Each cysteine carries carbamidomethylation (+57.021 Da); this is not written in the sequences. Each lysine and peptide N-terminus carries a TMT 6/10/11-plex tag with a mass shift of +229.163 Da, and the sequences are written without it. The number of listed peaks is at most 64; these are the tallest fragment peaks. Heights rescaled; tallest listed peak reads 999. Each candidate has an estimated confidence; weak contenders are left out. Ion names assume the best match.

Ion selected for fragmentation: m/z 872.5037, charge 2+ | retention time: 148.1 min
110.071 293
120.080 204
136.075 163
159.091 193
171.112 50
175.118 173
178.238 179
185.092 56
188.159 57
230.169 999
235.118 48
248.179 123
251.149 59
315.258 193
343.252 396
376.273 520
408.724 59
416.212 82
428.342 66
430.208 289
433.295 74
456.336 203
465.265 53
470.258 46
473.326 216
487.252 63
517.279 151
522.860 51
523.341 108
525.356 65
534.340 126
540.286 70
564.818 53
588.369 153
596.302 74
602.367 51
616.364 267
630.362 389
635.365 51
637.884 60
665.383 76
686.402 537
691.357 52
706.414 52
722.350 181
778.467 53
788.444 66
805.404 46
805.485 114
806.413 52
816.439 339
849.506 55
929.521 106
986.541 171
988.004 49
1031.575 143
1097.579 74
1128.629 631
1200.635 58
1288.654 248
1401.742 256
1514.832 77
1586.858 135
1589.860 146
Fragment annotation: y(1) at 175.118, y(4) at 534.340, y(7) at 805.485, y(9) at 1031.575, y(10) at 1128.629, y(10) 2+ at 564.818, y(11) at 1288.654, y(12) at 1401.742, b(1) at 343.252, b(2) at 456.336, b(3) at 616.364, b(8) at 1097.579, a(1) at 315.258, a(2) at 428.342, a(3) at 588.369, imm F at 120.080, intact tag at 230.169
Likeliest peptide: LLCPPETGLFLVR [confident, 99%]
Modified residues: only the fixed ones
Formula: C78[13C]4H135N18[15N]O20S
Mass error: -1.6 ppm
Explained intensity: 42%
Backbone bonds with an ion: 8 of 12
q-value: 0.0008
Organism: Felis catus
Precursor neutral mass: 1742.993 Da
Residues the ladder does not order: P5-E6, T7-G8, F10-V12

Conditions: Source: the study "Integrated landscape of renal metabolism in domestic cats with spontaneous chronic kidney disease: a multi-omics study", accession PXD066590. The sample is from Felis catus. Conditions of this sample: material: kidney medulla. The proteins underwent trypsin digestion. The spectra were recorded on Orbitrap Fusion Lumos.